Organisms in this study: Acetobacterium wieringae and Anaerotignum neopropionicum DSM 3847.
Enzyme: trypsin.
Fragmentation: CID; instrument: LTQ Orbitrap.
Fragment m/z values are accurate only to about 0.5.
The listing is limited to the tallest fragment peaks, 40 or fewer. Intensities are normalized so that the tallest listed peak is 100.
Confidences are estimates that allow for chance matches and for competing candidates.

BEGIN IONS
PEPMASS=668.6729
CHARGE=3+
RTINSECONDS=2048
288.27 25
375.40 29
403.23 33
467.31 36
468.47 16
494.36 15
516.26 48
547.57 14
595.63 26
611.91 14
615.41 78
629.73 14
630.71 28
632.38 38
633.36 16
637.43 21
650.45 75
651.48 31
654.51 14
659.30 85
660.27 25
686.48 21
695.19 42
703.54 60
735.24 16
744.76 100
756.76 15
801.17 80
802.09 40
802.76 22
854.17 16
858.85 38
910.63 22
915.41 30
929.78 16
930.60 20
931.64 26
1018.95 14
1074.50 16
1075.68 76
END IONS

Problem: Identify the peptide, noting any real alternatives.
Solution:
1) AAEM[Oxidation]LEKDGIDAEVIDLR, 99%

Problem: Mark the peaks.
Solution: 744.76 b14++, 801.17 b15++, 615.41 y5, 516.26 y4, 695.19 b13++, 858.85 b16++, 403.23 y3, 915.41 b17++, 630.71 b12++, 931.64 y16++, 595.63 b11++, 288.27 y2, 686.48 b13-H2O++, 930.60 y8, 1074.50 b10